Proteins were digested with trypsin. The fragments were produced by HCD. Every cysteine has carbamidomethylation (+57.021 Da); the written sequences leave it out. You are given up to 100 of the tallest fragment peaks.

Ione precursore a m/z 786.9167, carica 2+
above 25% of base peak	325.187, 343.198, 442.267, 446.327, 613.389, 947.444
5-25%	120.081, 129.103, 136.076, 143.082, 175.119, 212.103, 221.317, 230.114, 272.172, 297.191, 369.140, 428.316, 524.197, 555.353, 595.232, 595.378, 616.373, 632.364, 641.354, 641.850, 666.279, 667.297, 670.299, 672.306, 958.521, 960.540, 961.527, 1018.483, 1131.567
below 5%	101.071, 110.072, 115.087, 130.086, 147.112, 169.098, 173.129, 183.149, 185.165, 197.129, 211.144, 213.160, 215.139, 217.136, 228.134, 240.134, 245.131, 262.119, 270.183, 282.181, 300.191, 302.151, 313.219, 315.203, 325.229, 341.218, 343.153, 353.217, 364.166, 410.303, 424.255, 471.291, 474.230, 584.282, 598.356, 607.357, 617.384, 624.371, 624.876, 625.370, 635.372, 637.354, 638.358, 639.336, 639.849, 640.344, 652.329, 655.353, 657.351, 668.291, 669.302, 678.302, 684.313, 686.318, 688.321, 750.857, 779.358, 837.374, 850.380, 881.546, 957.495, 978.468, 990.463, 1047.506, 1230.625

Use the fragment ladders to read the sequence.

Precursor m/z = 786.9167, charge = 2+, neutral mass = 1571.819 Da.

Reading from the C-terminal end, the y series starts at water plus a proton (19.018):
y1 147.112: +128.094 = K
y3 364.166: +217.054 = perhaps C(+57.02) + G (order unknown)
y4 524.197: +160.031 = C(+57.02)
y5 595.232: +71.035 = A
y7 779.358: +184.126 = perhaps A + L/I (order unknown)
y9 947.444: +168.086 = perhaps A + P (order unknown)
y10 1018.483: +71.039 = A
y11 1131.567: +113.084 = L/I
y12 1230.625: +99.058 = V
Delta mass, final y ion to intact peptide (MH+): 342.20 = an unresolved gap

b series, N-terminal end first, starting from the mass of a proton (1.007):
b? 143.082: +142.075 = perhaps A + A
b? 230.114: +87.032 = S
b? 343.198: +113.084 = L/I
b? 442.267: +99.069 = V
b? 555.353: +113.086 = L/I

What the steps support is [142.075]SLVLA[168.086][184.126]AC[217.054]K; they leave the rest open. L stands for leucine or isoleucine, which have the same mass.

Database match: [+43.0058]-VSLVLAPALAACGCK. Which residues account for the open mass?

142.075 Da is [+43.0058]-V, whose residues add up to 142.074.
168.086 Da is PA, whose residues add up to 168.090.
184.126 Da is LA, whose residues add up to 184.121.
217.054 Da is GC[+57.0215], whose residues add up to 217.052.
Peptide mass: 1571.816 Da (calculated).

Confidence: very strong
Assignments: 115.087 is a(1), 129.103 is y(1)-H2O, 130.086 is y(1)-NH3, 143.082 is b(1), 147.112 is y(1), 212.103 is b(2)-H2O, 230.114 is b(2), 240.134 is int(APA), 282.181 is int(LAP), 300.191 is int(SLV), 315.203 is a(3), 325.187 is b(3)-H2O, 343.198 is b(3), 353.217 is int(LAPA), 364.166 is y(3), 424.255 is b(4)-H2O, 442.267 is b(4), 474.230 is y(9)(2+), 524.197 is y(4), 555.353 is b(5), 595.232 is y(5), 779.358 is y(7), 947.444 is y(9), 1018.483 is y(10), 1131.567 is y(11), 1230.625 is y(12)